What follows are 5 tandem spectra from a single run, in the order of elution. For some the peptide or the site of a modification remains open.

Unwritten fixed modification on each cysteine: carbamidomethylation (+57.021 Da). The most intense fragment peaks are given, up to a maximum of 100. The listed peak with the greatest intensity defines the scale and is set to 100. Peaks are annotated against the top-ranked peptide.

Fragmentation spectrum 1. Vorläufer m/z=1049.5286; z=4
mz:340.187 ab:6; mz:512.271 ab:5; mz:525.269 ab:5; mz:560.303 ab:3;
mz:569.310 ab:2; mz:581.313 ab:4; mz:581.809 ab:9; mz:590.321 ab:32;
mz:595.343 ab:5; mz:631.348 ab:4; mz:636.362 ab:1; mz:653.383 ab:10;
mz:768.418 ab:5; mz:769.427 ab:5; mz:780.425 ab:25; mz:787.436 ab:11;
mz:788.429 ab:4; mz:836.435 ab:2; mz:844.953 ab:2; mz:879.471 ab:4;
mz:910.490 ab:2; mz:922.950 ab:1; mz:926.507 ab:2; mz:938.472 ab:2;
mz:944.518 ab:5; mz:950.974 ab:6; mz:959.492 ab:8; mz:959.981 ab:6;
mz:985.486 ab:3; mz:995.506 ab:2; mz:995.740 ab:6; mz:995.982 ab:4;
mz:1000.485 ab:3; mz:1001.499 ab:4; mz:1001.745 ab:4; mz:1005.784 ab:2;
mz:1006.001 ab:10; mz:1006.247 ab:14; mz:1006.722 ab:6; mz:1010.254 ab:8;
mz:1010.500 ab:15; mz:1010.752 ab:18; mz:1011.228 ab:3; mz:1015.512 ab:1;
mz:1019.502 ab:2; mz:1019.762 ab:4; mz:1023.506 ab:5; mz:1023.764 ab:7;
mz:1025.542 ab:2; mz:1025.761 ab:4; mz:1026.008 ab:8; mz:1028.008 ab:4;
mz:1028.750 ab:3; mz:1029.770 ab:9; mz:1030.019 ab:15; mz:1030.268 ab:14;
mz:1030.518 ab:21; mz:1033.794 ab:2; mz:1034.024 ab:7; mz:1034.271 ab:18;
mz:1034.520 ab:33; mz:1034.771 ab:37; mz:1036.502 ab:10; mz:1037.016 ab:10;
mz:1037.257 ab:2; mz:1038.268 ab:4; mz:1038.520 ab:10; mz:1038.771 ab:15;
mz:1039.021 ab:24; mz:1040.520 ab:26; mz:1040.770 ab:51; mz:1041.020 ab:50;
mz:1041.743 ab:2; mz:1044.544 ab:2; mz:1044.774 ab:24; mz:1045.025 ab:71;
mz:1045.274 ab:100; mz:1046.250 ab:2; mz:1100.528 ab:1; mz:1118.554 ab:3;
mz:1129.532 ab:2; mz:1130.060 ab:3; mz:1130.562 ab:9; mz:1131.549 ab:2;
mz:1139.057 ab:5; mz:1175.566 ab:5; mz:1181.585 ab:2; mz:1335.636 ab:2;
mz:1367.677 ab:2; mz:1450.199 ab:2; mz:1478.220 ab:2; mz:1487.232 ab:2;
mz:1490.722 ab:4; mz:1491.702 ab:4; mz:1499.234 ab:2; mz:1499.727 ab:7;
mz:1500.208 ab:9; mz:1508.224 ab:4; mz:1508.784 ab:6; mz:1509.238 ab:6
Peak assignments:
y5: 653.383
y7 +PE: 879.471
y10^2+ +GSR: 590.321
y18^2+: 995.506
y21^2+ +GET: 1139.057
b13^2+: 780.425
b14^2+ +E: 844.953
b17^2+ +GGD: 959.492
b28^2+: 1508.224
y10-18^2+: 581.313
y10-17^2+: 581.809
y17-17^2+: 922.950
y19-18^2+: 1037.016
y21-18^2+: 1130.060
y21-17^2+: 1130.562
b5-18: 636.362
b14-17^2+: 836.435
b17-17^2+: 950.974
b28-18^2+: 1499.234
b28-17^2+: 1499.727
precursor-18^4+: 1044.774
precursor-17^4+: 1045.025
precursor-17^4+ 13C: 1045.274
Call: RPFRPRPPQQPTTEGGDGETKPSQGPTDGSRPEPQRPR isolated at M+1 (prob. 60%)

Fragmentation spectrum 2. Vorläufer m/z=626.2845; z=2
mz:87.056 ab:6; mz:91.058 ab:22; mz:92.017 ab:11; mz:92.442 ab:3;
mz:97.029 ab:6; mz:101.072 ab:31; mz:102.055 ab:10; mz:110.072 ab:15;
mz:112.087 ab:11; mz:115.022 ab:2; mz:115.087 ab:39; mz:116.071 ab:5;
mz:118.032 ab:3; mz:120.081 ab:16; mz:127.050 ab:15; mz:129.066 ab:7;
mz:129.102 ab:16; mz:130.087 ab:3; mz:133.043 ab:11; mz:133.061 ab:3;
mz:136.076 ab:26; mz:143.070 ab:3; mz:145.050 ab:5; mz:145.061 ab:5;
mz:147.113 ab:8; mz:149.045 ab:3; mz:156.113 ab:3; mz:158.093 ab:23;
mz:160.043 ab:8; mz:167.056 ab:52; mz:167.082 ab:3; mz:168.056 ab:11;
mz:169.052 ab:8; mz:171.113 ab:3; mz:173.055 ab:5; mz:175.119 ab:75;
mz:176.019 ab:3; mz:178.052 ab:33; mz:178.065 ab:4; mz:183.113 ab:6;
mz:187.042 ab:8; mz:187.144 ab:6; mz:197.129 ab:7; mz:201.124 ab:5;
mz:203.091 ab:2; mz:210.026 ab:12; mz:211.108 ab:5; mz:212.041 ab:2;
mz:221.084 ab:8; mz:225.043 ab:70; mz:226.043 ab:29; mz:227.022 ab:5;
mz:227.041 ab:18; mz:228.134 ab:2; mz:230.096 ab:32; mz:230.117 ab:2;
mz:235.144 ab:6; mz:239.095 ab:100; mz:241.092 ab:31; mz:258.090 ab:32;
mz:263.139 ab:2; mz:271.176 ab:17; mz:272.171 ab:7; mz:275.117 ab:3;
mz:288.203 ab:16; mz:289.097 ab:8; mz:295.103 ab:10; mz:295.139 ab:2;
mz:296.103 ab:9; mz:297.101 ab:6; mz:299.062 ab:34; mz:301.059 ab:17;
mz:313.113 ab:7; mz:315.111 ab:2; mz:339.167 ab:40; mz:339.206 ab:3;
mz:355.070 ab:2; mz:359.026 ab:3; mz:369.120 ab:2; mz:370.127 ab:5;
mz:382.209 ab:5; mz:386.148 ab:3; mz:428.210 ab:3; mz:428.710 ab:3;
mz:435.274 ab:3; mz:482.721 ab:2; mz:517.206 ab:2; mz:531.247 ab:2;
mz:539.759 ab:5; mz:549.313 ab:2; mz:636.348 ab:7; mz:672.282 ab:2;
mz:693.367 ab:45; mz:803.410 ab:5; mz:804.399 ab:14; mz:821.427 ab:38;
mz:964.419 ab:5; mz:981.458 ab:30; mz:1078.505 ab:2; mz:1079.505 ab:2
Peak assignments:
y1 +R: 175.119
y2 +L: 288.203
y3 +F: 435.274
y4 +N: 549.313
y5 +S: 636.348
y6 +G: 693.367
y7 +Q: 821.427
y8 +C: 981.458
y9 +P: 1078.505
y9^2+: 539.759
b2 +GD: 173.055
y1-17: 158.093
y2-17: 271.176
y7-18: 803.410
y7-17: 804.399
y8-17: 964.419
y8-17^2+: 482.721
y9-17^2+: 531.247
a2: 145.061
int(PCQ): 386.148
immonium N: 87.056
immonium Q: 101.072
immonium R-17: 112.087
immonium F: 120.081
immonium C(cam): 133.043
y9 13C: 1079.505
Call: GDPCQGSNFLR isolated at M+1 (prob. 99%)
Bonds covered: 9 of 10

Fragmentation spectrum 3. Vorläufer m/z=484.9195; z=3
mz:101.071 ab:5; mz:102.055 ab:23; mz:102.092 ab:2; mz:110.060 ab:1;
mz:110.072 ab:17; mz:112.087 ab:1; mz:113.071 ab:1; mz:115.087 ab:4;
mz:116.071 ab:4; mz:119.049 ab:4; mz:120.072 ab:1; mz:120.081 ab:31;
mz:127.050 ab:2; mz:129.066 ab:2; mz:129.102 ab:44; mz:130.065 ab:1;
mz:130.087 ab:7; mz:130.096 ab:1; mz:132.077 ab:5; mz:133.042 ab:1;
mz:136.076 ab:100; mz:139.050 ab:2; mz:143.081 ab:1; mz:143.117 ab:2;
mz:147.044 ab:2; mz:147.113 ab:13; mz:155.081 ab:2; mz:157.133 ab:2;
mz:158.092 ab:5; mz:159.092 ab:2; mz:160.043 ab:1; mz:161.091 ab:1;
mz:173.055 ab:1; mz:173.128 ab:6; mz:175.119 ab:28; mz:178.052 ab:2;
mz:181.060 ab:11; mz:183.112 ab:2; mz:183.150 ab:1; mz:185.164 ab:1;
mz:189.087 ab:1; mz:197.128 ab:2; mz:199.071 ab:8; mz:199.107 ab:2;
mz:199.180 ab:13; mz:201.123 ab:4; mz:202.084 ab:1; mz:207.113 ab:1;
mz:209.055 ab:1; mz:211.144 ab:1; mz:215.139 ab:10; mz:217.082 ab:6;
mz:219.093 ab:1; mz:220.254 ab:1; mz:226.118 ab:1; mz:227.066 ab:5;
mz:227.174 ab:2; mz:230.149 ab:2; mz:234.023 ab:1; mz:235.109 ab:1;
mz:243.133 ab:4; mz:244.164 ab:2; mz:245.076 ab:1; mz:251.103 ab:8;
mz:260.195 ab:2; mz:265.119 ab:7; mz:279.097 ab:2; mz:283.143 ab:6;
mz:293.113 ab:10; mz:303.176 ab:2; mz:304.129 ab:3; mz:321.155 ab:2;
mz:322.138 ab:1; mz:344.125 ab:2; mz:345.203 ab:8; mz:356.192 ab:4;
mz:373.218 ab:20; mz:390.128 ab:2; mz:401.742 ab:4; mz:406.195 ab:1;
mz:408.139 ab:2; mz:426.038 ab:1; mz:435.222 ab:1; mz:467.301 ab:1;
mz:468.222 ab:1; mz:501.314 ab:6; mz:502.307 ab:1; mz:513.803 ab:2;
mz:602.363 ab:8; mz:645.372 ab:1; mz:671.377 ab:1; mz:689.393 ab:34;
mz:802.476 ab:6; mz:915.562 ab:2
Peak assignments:
y1 +R: 175.119
y3 +PT: 373.218
y4 +K: 501.314
y5 +T: 602.363
y6 +S: 689.393
y6^2+: 345.203
y7 +I: 802.476
y7^2+: 401.742
y8 +L: 915.562
b2 +ED: 245.076
b3 +Y: 408.139
y1-17: 158.092
y3-17: 356.192
y6-18: 671.377
y9-18^2+: 513.803
b2-18: 227.066
b3-18: 390.128
a1: 102.055
a2: 217.082
int(ST-28): 161.091
int(IS-28): 173.128
int(IS-18): 183.112
int(ST): 189.087
int(PT): 199.107
int(LI-28): 199.180
int(IS): 201.123
int(EL-28): 215.139
int(LI): 227.174
int(TK): 230.149
int(EL): 243.133
int(DY-28): 251.103
int(YE-28): 265.119
int(DY): 279.097
int(YE): 293.113
int(YEL): 406.195
immonium R-17: 112.087
immonium Y: 136.076
Call: EDYELISTKPTR isolated at M+1 (prob. 99%)
Bonds covered: 9 of 11

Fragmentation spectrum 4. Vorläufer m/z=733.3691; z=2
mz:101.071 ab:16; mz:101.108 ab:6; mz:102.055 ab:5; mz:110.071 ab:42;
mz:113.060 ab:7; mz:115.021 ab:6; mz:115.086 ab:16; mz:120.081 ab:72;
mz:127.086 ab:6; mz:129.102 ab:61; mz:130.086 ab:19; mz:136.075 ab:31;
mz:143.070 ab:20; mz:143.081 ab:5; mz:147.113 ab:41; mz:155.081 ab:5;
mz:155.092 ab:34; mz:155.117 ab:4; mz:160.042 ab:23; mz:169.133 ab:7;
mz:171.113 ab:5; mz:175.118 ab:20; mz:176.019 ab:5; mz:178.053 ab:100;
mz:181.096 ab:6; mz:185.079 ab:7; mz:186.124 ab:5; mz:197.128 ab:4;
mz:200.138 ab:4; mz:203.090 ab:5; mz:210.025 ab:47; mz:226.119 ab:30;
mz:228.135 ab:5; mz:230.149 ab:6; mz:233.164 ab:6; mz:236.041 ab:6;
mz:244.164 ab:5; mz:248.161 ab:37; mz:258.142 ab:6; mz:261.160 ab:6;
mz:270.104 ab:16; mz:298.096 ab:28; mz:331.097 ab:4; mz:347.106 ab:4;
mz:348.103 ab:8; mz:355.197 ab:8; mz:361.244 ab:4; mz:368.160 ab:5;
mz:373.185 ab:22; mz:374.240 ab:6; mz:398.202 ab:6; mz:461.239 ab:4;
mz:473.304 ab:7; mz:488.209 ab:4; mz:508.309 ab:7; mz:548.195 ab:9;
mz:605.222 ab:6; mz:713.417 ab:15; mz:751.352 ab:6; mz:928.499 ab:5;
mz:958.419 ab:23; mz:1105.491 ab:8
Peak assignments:
y1 +K: 147.113
y2 +T: 248.161
y3 +I: 361.244
y4 +F: 508.309
b2 +KG: 186.124
b4 +PN(deam): 398.202
b9: 958.419
b10 +F: 1105.491
y1-18: 129.102
y1-17: 130.086
y2-18: 230.149
a1: 101.108
int(PQF): 373.185
int(DPQF): 488.209
int(PN(deam)GYD): 548.195
immonium Q: 101.071
immonium F: 120.081
immonium Y: 136.075
Call: KGPN(deam)GYDPQFITK (prob. 90%)
Bonds covered: 6 of 12

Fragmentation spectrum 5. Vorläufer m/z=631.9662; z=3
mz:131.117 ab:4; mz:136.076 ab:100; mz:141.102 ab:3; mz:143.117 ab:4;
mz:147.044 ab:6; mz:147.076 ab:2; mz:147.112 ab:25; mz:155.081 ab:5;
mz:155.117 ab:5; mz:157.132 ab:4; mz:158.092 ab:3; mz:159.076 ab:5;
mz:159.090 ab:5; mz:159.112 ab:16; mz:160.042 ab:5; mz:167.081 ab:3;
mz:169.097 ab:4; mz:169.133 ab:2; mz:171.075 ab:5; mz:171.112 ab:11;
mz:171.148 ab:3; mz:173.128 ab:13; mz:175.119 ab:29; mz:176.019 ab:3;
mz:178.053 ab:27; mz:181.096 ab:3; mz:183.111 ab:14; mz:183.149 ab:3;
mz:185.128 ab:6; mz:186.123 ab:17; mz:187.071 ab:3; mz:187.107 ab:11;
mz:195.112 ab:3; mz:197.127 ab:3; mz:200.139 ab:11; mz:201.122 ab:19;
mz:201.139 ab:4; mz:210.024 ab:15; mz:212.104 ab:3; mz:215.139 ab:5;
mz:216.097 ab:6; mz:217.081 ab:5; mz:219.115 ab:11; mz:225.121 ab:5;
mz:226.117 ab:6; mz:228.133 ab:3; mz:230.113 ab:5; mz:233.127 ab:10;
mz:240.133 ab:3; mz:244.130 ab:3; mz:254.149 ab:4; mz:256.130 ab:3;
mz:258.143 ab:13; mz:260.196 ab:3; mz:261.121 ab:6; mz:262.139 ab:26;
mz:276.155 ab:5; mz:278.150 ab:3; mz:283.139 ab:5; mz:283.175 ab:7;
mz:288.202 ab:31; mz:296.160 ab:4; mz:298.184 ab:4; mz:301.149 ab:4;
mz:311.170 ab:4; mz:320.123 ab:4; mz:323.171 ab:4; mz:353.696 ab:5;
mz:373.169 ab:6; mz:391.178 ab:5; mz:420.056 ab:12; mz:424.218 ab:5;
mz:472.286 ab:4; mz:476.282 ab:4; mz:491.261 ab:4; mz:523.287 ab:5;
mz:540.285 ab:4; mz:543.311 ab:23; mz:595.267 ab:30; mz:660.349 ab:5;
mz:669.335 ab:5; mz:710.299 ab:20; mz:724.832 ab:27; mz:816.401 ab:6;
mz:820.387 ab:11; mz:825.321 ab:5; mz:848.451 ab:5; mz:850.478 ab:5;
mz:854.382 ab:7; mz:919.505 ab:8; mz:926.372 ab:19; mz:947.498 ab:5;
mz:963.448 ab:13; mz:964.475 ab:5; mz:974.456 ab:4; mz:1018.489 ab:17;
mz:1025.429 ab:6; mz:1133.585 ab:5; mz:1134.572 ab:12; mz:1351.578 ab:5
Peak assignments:
y1 +K: 147.112
y2 +D: 262.139
y3 +E: 391.178
y5 +GF: 595.267
y6 +N(deam): 710.299
y7 +D: 825.321
y8 +T: 926.372
y9 +V: 1025.429
y12 +PTQ: 1351.578
y13^2+ +P: 724.832
b2 +YP: 261.121
y2-18: 244.130
y3-18: 373.169
a2: 233.127
int(PPT-18): 278.150
int(PGK): 283.175
int(PPT): 296.160
int(N(deam)GF): 320.123
int(PPTQ): 424.218
int(PPTQV): 523.287
immonium Y: 136.076
Call: YPGKPPTQVTDN(deam)GFEDK (prob. 99%)
Bonds covered: 11 of 16

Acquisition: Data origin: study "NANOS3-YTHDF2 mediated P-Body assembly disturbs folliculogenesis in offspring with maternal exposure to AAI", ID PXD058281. The sample derives from Mus musculus. Sample conditions: extract: DDX6 immunoprecipitation. Enzymatic digestion was performed using trypsin. These are HCD spectra acquired on Q Exactive HF.